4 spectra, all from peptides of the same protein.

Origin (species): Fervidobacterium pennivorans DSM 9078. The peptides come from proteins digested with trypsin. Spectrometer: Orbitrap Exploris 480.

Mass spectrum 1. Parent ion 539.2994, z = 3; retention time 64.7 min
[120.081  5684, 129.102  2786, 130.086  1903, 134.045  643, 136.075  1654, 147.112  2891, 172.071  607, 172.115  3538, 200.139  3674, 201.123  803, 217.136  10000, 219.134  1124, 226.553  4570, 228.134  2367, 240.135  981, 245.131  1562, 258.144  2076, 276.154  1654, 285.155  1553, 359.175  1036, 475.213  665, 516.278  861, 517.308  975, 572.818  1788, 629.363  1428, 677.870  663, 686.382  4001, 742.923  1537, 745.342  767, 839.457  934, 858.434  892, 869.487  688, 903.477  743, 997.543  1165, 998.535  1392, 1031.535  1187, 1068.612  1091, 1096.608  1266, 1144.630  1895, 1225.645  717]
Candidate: MLNILNDRISAVEK (confidence 99%)
Peaks accounted for:
129.102  y1-H2O+
130.086  y1-NH3+
147.112  y1+
200.139  internal-LN-CO
201.123  internal-IS
217.136  a2+
228.134  internal-LN
245.131  b2+
258.144  y2-H2O+
276.154  y2+
359.175  b3+
516.278  y9++
572.818  y10++
629.363  y11++
677.870  y12-NH3++
686.382  y12++
742.923  y13++
1031.535  y9+
1144.630  y10+

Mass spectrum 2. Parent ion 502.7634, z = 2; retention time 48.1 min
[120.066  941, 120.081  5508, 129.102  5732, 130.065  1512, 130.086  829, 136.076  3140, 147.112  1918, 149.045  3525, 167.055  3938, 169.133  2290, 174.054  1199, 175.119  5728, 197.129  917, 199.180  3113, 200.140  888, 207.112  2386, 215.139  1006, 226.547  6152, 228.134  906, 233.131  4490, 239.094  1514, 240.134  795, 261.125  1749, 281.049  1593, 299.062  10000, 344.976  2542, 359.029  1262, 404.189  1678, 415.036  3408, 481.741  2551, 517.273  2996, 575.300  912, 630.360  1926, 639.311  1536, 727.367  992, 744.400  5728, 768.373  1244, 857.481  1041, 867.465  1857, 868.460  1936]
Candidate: M(ox)LNILNDR (confidence 99%)
Peaks accounted for:
175.119  y1+
197.129  b2-CH4SO+
233.131  a2+
261.125  b2+
404.189  y3+
517.273  y4+
630.360  y5+
727.367  y6-NH3+
744.400  y6+
857.481  y7+

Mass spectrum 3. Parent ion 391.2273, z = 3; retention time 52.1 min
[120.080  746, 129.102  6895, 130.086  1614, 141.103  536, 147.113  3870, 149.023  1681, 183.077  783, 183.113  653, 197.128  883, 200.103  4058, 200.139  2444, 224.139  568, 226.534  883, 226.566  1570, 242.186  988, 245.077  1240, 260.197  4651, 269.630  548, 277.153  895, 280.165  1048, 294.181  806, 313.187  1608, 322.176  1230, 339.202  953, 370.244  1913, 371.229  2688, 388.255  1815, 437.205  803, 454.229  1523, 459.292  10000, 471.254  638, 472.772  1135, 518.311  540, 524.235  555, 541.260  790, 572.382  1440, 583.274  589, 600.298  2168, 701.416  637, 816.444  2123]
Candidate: NLKDELAQLK (confidence 99%)
Peaks accounted for:
129.102  y1-H2O+
130.086  y1-NH3+
147.113  y1+
200.103  internal-AQ
200.139  a2+
242.186  y2-H2O+
245.077  internal-DE
260.197  y2+
313.187  internal-LAQ
339.202  b3-NH3+
370.244  y3-H2O+
371.229  y3-NH3+
388.255  y3+
454.229  b4-NH3+
459.292  y4+
471.254  b4+
472.772  y8++
572.382  y5+
583.274  b5-NH3+
600.298  b5+
701.416  y6+
816.444  y7+

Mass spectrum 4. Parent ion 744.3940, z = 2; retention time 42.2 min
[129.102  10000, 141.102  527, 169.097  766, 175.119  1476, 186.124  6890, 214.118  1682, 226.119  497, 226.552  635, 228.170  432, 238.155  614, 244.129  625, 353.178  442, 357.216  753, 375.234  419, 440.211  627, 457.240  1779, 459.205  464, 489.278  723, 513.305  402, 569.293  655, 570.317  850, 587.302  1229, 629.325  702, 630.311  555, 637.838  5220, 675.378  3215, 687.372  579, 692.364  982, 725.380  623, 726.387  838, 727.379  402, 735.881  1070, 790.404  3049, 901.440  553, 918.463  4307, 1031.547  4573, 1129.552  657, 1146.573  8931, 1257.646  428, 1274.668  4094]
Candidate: NVKDLQDSVNSIR (confidence 99%)
Peaks accounted for:
175.119  y1+
186.124  a2+
214.118  b2+
228.170  internal-VK
244.129  internal-KD
357.216  internal-KDL
375.234  y3+
440.211  b4-NH3+
457.240  b4+
489.278  y4+
629.325  y11-NH3++
637.838  y11++
675.378  y6+
687.372  y12++
735.881  parent-NH3++
790.404  y7+
901.440  y8-NH3+
918.463  y8+
1031.547  y9+
1129.552  y10-NH3+
1146.573  y10+
1257.646  y11-NH3+
1274.668  y11+

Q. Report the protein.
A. S-layer protein (Ferpe_1133, H9UCJ1).

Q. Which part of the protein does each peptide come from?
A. MLNILNDR (71-78), MLNILNDRISAVEK (71-84), NVKDLQDSVNSIR (245-257), NLKDELAQLK (415-424).

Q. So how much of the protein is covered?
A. 8% of the protein: 37 of 469 residues.